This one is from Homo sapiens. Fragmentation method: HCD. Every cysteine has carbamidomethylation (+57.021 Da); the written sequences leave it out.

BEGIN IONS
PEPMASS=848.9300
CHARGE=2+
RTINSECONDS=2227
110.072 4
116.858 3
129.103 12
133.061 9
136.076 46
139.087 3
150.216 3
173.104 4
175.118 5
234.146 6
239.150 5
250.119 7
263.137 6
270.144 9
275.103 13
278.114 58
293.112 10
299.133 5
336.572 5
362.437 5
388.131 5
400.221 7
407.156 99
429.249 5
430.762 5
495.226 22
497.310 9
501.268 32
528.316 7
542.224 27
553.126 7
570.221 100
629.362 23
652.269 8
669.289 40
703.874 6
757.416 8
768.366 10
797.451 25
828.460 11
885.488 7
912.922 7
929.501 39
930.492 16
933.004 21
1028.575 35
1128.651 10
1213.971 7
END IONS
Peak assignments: 133.061 = y1 | 136.076 = imm(Y) | 250.119 = int YN-CO | 263.137 = int YV | 270.144 = int PTA | 275.103 = b2-H2O | 278.114 = int YN | 293.112 = b2 | 400.221 = int VTAQ | 407.156 = b3 | 429.249 = int TAQK | 501.268 = y5 | 542.224 = a4 | 570.221 = b4 | 629.362 = y6 | 652.269 = b5-NH3 | 669.289 = b5 | 757.416 = y7 | 828.460 = y8 | 929.501 = y9 | 1028.575 = y10
Candidate: (ac)-SYNYVVTAQKPTAVN
Probability: 99%
Other candidates: none
PTMs: acetylation on the N-terminus
Precursor error: -0.8 ppm
From protein: DNA damage-binding protein 1 (DDB1, Q16531)
Species: Homo sapiens
Measured neutral mass: 1695.845 Da
Residues the ladder does not order: S1-Y2, P11-V14